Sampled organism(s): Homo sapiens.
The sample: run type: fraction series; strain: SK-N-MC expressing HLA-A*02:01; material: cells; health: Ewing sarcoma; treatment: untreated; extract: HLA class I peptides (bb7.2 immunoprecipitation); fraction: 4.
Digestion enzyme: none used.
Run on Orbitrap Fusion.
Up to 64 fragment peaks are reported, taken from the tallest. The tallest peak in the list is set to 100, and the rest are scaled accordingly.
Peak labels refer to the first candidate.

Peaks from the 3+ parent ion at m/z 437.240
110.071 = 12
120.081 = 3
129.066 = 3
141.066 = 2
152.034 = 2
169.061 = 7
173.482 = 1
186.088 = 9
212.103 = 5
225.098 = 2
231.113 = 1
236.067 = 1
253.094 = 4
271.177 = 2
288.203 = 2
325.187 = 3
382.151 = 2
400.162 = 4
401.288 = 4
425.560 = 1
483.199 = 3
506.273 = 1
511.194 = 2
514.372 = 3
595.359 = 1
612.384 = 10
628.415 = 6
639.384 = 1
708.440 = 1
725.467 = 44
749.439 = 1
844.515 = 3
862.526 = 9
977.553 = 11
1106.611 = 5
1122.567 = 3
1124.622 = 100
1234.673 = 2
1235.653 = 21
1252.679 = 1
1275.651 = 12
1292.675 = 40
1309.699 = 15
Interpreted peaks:
y2 288.20
y3 401.29
y4 514.37
y5 628.42
y6 725.47
y7 862.53
y8 977.55
y9 1124.62
y10 1252.68
b2 186.09
y2-17 271.18
y6-17 708.44
y9-18 1106.61
y10-18 1234.67
y10-17 1235.65
b2-17 169.06
precursor 1309.70
internal PN 212.10
internal DH-28 225.10
internal DH 253.09
internal PNI 325.19
internal FDH 400.16
immonium H 110.07
immonium F 120.08
Likeliest peptide: GQFDHPNIIRL
Reliability: secure, 99%
Elemental formula: C59H92N18O16
Calculated monoisotopic mass: 1308.6939 Da
Intensity explained: 75%
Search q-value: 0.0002
Residues whose order the peaks leave open: R10-L11